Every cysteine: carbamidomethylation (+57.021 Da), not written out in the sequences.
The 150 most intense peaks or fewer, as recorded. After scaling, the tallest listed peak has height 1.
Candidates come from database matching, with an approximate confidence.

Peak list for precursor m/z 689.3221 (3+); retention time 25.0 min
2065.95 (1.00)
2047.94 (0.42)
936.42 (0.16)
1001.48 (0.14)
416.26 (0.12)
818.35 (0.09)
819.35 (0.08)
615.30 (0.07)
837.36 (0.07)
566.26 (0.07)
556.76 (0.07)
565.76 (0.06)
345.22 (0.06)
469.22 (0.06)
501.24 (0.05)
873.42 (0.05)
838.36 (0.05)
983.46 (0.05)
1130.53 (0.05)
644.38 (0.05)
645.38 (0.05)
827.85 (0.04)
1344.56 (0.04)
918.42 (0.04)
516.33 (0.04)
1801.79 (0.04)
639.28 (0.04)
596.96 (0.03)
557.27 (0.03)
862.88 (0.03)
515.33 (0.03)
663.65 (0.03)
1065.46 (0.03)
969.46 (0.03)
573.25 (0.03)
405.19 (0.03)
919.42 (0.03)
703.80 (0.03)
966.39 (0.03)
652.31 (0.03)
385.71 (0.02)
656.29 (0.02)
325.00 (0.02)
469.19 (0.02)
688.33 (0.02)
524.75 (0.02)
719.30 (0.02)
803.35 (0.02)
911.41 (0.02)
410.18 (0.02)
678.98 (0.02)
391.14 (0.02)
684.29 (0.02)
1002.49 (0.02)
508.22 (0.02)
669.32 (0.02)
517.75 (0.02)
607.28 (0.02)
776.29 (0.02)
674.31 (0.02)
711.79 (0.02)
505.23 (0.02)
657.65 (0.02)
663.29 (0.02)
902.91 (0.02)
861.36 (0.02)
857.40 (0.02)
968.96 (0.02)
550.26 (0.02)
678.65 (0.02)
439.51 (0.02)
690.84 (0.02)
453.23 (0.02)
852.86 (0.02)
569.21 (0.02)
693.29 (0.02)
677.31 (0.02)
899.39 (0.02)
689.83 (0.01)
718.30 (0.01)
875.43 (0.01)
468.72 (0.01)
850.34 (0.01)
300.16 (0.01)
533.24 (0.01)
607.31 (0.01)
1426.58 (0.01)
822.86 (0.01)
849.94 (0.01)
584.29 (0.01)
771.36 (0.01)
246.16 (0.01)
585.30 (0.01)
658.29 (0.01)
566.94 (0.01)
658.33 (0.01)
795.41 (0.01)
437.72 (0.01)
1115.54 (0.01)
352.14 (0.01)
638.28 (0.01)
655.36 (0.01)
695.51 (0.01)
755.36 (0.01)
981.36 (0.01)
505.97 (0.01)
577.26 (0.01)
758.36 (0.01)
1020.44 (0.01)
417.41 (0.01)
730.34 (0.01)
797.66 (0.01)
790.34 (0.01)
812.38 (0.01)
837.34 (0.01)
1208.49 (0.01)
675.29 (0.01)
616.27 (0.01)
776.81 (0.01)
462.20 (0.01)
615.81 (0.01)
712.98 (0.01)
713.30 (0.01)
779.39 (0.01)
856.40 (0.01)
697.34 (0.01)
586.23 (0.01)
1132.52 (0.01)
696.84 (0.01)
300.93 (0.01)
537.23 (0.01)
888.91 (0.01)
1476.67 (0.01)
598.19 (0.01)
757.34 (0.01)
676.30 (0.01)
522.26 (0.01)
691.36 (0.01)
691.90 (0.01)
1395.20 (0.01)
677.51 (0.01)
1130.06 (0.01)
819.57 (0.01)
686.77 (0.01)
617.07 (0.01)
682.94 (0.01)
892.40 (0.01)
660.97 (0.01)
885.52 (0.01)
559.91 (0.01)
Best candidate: no peptide assigned
Neutral mass: 2064.944 Da

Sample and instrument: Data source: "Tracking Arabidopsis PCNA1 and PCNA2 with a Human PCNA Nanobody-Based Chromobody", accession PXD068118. Species sampled: Arabidopsis thaliana. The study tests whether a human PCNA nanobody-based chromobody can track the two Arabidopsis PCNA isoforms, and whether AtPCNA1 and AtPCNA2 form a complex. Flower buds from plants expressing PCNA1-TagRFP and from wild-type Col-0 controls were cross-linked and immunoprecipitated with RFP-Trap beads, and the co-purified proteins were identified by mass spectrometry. Sample conditions: material: flower buds; genotype: pPCNA1-PCNA1-TagRFP expressing; treatment: pull-down with RFP-Trap; extract: formaldehyde cross-linked RFP-Trap immunoprecipitate. Enzyme used for proteolysis: trypsin. Acquisition was done on timsTOF Pro 2.